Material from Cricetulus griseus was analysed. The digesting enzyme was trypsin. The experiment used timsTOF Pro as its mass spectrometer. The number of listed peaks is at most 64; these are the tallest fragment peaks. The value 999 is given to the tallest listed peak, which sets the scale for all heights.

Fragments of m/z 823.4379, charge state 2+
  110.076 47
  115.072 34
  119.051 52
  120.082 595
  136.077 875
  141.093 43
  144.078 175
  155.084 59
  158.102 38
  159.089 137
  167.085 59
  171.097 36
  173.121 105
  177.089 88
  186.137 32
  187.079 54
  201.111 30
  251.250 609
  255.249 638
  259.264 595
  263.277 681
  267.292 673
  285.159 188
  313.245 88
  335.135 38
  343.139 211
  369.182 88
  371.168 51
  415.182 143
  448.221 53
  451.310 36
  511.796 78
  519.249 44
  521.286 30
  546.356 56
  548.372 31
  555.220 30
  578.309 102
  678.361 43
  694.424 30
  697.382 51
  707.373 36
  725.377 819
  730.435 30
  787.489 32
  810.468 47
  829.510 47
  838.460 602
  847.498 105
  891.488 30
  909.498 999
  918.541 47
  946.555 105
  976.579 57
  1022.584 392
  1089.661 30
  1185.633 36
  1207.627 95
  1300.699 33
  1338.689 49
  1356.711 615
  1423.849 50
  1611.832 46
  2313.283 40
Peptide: [+304.2071]-TDGFLALYNGLSA
Confidence: secure, 99%
Lower-ranked matches: -
PTMs: a TMTpro tag on the N-terminus
Mass error: -4.3 ppm
Intensity explained: 48%
Backbone bonds with an ion: 9 of 12
Precursor neutral mass: 1644.861 Da
Order not fixed by the main ion series: T1-D2, N9-G10, S12-A13
Peak identities:
- 177.089: y2
- 521.286: b2
- 578.309: b3
- 725.377: b4
- 838.460: b5
- 909.498: b6
- 1022.584: b7
- 1185.633: b8
- 1356.711: b10
- 707.373: b4-H2O
- 891.488: b6-H2O
- 1338.689: b10-H2O
- 697.382: a4
- 810.468: a5
- 335.135: int YNG
- 448.221: int LYNG
- 120.082: immonium F
- 136.077: immonium Y